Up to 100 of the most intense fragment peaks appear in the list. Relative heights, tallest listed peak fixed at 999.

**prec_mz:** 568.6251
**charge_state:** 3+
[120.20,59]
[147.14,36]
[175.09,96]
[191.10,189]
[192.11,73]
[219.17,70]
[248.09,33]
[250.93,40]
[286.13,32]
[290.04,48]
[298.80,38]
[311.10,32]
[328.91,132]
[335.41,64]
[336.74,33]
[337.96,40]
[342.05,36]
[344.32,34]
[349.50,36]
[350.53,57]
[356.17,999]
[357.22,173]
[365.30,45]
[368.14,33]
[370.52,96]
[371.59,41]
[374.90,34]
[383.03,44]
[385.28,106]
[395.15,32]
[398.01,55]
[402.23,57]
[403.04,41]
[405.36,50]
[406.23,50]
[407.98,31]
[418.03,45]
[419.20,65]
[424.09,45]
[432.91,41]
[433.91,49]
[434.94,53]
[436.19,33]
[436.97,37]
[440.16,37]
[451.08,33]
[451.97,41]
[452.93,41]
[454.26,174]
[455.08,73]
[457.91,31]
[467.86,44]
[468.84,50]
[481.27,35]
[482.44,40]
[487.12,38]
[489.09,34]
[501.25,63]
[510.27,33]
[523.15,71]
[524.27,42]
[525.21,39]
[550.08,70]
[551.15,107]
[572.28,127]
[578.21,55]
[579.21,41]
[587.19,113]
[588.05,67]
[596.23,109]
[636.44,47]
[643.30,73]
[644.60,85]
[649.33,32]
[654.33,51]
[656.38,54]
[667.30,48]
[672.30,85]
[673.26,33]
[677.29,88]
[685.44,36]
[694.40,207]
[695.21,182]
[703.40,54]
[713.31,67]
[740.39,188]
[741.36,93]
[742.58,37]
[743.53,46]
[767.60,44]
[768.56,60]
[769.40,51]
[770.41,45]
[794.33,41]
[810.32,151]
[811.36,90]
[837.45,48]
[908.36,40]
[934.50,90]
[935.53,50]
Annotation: 175.09 y1+, 191.10 a2+, 370.52 y7++, 385.28 b7-H3PO4++, 402.23 y3+, 501.25 y4+, 572.28 y5+, 643.30 y6+, 672.30 b6-H3PO4+, 673.26 b6-H3PO4+ 13C, 740.39 y7+, 741.36 y7+ 13C, 837.45 y8+, 934.50 y9+, 935.53 y9+ 13C
What it could be:
1. AFVDRT(+79.97)PPPAAVVQR	near certain, 99%
Molecular formula: C73H119N22O23P; Mass error: -1.3 ppm; From protein: Tight junction-associated protein 1 (Tjap1, Q9DCD5); Species: Mus musculus; Order taken from the database: A1-T6, V13-Q14

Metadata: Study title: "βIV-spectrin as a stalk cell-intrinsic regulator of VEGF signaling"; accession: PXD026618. The sample was taken from Mus musculus. Mass spectrometer: Orbitrap Fusion Lumos. The fragment scans are low resolution (about ±0.5 m/z).